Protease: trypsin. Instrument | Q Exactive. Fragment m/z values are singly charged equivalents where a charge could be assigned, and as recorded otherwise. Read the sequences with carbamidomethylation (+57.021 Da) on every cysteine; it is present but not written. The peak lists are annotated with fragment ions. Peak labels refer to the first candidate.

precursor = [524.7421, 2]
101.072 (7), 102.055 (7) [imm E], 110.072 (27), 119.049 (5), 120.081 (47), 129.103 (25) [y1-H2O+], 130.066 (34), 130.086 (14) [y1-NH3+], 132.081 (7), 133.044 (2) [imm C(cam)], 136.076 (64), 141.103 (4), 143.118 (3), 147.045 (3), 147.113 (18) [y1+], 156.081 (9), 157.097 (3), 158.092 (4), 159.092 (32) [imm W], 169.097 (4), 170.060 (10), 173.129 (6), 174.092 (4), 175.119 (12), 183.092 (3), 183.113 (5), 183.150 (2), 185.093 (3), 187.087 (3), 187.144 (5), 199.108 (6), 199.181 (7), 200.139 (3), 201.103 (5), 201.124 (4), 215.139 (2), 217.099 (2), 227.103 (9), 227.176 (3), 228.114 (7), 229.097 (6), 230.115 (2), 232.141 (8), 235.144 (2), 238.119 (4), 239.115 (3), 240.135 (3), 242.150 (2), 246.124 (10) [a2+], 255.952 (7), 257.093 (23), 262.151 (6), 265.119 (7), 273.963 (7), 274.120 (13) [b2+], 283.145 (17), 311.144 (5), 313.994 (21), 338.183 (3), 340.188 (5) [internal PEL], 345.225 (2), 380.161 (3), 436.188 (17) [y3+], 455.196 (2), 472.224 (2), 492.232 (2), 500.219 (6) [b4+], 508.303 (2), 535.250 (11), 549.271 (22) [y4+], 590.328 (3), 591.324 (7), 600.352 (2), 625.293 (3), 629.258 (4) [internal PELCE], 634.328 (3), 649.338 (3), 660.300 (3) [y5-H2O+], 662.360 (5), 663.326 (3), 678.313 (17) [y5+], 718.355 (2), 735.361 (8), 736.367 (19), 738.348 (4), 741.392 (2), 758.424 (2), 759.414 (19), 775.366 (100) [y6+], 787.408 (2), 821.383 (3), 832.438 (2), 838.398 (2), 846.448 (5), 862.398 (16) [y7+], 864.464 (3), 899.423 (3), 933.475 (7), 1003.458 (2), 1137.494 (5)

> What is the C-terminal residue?
Lysine (K).

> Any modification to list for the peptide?
No, there is none to report.

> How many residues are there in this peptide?
Residues: 8.

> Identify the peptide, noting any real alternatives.
WSPELCEK, 0.99

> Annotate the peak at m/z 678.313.
You are looking at y5+ at m/z 678.313, which corresponds to the last 5 residues (ELCEK), charge 1+.

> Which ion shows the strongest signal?
m/z 775.366 is assigned as y6+, that is, the last 6 residues (PELCEK), charge 1+.